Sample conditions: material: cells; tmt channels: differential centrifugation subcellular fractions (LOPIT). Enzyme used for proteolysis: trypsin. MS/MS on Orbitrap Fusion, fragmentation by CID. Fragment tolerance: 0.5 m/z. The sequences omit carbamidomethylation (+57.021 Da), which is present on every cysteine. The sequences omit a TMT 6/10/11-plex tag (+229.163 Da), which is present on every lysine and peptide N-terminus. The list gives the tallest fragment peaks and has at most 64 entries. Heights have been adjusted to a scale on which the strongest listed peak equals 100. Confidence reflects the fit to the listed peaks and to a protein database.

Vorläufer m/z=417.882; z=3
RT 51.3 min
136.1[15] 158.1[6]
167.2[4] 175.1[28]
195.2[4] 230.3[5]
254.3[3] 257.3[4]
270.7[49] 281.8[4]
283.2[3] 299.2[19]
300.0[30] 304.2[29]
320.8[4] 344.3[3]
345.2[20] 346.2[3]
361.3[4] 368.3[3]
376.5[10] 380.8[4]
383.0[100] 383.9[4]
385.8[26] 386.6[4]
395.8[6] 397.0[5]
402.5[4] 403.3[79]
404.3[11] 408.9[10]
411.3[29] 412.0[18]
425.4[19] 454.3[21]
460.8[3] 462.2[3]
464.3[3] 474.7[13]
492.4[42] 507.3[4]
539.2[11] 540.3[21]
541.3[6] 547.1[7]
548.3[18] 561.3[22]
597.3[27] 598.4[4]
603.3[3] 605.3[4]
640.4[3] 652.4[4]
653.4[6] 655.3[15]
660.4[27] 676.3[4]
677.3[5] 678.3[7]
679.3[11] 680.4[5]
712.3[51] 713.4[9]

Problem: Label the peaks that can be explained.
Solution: imm Y = 136.1; y1-NH3 = 158.1; y1 = 175.1; y4 2+ = 270.7; y5 2+ = 299.2; y2 = 304.2; b1 = 345.2; y6 2+ = 380.8; y3 = 403.3; y3 iso1 = 404.3; prec-H2O 3+ = 412.0; b5 2+ = 425.4; y7 2+ = 454.3; a2 = 464.3; b6 2+ = 474.7; b2 = 492.4; b7 2+ = 539.2; y4 = 540.3; y4 iso1 = 541.3; y5 = 597.3; y5 iso1 = 598.4; b3 = 655.3; b4 = 712.3; b4 iso1 = 713.4

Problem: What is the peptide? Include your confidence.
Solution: DFYGHVER (confident, 99%)

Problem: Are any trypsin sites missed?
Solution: None.